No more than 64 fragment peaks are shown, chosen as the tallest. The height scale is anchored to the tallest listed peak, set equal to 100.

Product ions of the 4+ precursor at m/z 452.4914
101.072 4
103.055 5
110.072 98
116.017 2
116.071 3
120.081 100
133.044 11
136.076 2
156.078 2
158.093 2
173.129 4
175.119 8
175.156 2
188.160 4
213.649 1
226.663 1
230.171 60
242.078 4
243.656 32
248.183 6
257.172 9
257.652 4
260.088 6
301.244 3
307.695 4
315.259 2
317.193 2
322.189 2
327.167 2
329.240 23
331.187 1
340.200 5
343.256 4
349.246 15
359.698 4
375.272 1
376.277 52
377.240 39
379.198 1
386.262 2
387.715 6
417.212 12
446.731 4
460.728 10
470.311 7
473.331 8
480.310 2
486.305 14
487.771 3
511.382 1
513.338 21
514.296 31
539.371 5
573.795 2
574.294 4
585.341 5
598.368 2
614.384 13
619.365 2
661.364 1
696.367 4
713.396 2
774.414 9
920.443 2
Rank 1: (+229.16)-FHFGDSLC(+57.02)THK(+229.16) (0.99)
Mods: a TMT 6/10/11-plex tag on the N-terminus, carbamidomethylation on C8 and a TMT 6/10/11-plex tag on K11 | Monoisotopic mass: 1805.9289 Da | Error: +4.2 ppm | Share of listed intensity explained: 76% | Cleavages seen: 10 of 10 | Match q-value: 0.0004 | From protein: Mitochondrial-processing peptidase subunit beta (PMPCB, O75439) | Location: 258-268 | Organism: Homo sapiens | Stretches of unproven order: none
Interpreted peaks:
m/z 110.07: imm H
m/z 120.08: imm F
m/z 133.04: imm C(cam)
m/z 230.17: tag ion
m/z 242.08: int. GDS-18
m/z 257.17: y2^2
m/z 257.65: b2^2
m/z 260.09: int. GDS
m/z 307.70: y3^2
m/z 331.19: b3^2
m/z 349.25: a1
m/z 359.70: b4^2
m/z 376.28: y1
m/z 377.24: b1
m/z 379.20: y4-17^2
m/z 387.72: y4^2
m/z 417.21: b5^2
m/z 460.73: b6^2
m/z 486.31: a2
m/z 487.77: y6^2
m/z 513.34: y2
m/z 514.30: b2
m/z 573.80: y8^2
m/z 614.38: y3
m/z 661.36: b3
m/z 774.41: y4
m/z 920.44: b6

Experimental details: Organism(s): Homo sapiens. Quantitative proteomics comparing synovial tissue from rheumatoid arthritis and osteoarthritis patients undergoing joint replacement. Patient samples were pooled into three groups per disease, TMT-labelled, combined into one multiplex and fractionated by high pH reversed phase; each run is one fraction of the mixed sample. Conditions of this sample: run type: fraction series; material: synovial tissue; mixed groups: rheumatoid arthritis pools and osteoarthritis pools; extract: high pH reversed-phase peptide fraction. Protein digestion was performed with trypsin. Fragmentation: HCD; instrument: Q Exactive.